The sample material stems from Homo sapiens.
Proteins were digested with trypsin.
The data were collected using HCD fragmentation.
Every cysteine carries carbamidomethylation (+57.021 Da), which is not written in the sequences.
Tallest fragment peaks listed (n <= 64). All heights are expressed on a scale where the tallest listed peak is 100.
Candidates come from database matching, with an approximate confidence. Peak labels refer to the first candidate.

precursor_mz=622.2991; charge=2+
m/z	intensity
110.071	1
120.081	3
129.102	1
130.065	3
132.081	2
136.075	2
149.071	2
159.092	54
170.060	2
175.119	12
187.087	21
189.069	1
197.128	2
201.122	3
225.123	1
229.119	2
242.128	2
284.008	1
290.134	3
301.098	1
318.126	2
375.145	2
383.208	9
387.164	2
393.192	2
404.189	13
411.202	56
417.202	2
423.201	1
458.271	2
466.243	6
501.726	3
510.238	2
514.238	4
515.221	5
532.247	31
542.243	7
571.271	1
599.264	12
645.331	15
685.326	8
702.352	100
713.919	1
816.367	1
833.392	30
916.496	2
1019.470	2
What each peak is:
* 175.119 = y1
* 404.189 = y3
* 532.247 = y4
* 645.331 = y5
* 702.352 = y6
* 833.392 = y7
* 417.202 = y7++
* 1019.470 = y8
* 510.238 = y8++
* 225.123 = b2
* 411.202 = b3
* 542.243 = b4
* 599.264 = b5
* 387.164 = y3-NH3
* 514.238 = y4-H2O
* 515.221 = y4-NH3
* 685.326 = y6-NH3
* 816.367 = y7-NH3
* 501.726 = y8-NH3++
* 393.192 = b3-H2O
* 197.128 = a2
* 383.208 = a3
* 571.271 = a5
* 189.069 = int MG
* 290.134 = int WM-CO
* 318.126 = int WM
* 159.092 = W immonium
Putative IDs:
1. (pyro)-QLWMGLQNDR (99%)
PTMs: cyclisation to pyroglutamate on the N-terminus
Molecular formula: C54H82N16O16S
Calculated mass: 1242.5815 Da
Bonds covered: 7 of 9
Protein match: Autophagy protein 5 (ATG5, Q9H1Y0)
Position in protein: 152-161
Taxon: Homo sapiens
Neutral mass: 1242.584 Da
Order taken from the database: Q1-L2, N8-D9